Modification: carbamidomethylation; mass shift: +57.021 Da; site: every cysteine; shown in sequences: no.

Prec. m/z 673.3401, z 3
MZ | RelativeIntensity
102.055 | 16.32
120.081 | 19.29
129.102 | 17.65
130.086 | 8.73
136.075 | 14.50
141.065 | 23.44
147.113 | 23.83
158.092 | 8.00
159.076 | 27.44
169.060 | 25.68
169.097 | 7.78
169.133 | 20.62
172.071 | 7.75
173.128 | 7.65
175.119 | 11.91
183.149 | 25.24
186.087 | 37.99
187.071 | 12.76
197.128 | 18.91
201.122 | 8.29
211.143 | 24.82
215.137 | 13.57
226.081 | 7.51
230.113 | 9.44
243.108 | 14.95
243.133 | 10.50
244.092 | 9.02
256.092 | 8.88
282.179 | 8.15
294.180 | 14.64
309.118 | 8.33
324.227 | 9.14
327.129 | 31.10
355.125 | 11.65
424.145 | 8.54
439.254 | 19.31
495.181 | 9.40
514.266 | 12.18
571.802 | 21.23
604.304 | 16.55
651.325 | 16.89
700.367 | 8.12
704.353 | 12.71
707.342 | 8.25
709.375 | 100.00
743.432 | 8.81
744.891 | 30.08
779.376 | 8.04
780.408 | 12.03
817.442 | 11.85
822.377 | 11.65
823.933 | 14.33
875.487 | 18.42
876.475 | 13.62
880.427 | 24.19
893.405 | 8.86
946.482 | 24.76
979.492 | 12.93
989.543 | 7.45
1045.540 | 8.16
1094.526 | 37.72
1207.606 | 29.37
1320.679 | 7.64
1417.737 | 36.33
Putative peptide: ANGESAAPLLDVTQHGYFK
Certainty: almost certain, 99%
Modifications: none
Monoisotopic mass: 2016.9905 Da
Error: +3.9 ppm
Explained intensity: 72%
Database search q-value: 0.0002
Neutral mass: 2016.998 Da
Fragment annotation: 147.11 = y1+; 294.18 = y2+; 514.27 = y4+; 651.33 = y5+; 779.38 = y6+; 880.43 = y7+; 979.49 = y8+; 1094.53 = y9+; 1207.61 = y10+; 604.30 = y10++; 1320.68 = y11+; 1417.74 = y12+; 709.38 = y12++; 744.89 = y13++; 780.41 = y14++; 823.93 = y15++; 186.09 = b2+; 243.11 = b3+; 129.10 = y1-H2O+; 130.09 = y1-NH3+; 700.37 = y12-H2O++; 169.06 = b2-NH3+; 226.08 = b3-NH3+; 355.13 = b4-NH3+; 158.09 = a2+; 141.07 = int. SA-H2O; 159.08 = int. SA; 169.10 = int. AP; 172.07 = int. NG; 173.13 = int. VT-CO; 183.15 = int. PL-CO; 187.07 = int. GE; 201.12 = int. VT; 211.14 = int. PL; 230.11 = int. TQ; 282.18 = int. APL; 324.23 = int. PLL; 439.25 = int. PLLD; 102.06 = immonium E; 120.08 = immonium F; 136.08 = immonium Y

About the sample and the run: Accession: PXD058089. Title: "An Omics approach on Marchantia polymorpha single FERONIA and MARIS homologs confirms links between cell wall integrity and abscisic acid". Species: Marchantia polymorpha. Experimental condition: run type: fraction series; material: thallus with rhizoids; pooled conditions: Tak-1, Tak-2, Mpfer-1, Mpmri-1; extract: strong cation exchange fractionation; fraction: SCX fraction 6. Enzyme used for proteolysis: trypsin. Peptides were fragmented with HCD and the spectra were recorded on Q Exactive Plus.